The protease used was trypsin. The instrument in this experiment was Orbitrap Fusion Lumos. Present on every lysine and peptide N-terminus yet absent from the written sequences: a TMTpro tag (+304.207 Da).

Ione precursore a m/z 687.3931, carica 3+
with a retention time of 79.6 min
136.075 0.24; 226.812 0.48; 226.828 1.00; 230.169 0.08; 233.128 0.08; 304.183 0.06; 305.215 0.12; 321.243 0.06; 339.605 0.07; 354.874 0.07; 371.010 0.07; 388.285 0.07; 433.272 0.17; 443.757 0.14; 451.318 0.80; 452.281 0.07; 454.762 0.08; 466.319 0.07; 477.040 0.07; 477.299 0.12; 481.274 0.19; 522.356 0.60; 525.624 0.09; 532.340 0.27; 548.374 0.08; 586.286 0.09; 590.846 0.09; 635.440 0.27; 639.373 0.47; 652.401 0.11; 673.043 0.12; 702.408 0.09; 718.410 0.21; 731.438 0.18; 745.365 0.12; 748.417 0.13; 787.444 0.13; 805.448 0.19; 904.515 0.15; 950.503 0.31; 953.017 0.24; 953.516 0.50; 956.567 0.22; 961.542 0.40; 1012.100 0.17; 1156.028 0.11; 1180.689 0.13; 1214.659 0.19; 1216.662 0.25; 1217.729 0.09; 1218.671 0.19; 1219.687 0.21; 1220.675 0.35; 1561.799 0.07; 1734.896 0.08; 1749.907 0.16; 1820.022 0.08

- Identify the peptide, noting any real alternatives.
  1. QVWSVGYATELAK, 0.99

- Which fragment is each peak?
  136.08 imm(Y), 305.22 intact tag, 433.27 b1, 451.32 y1, 522.36 y2, 532.34 b2, 635.44 y3, 718.41 b3, 787.44 b4-H2O, 805.45 b4, 904.52 b5, 961.54 b6

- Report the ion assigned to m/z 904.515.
  Ion: b5. m/z: 904.515. Corresponds to the first 5 residues (QVWSV), charge 1+.

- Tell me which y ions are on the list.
  y1, y2 and y3.

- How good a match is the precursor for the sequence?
  Calc. m/z 687.3939, error -1.2 ppm.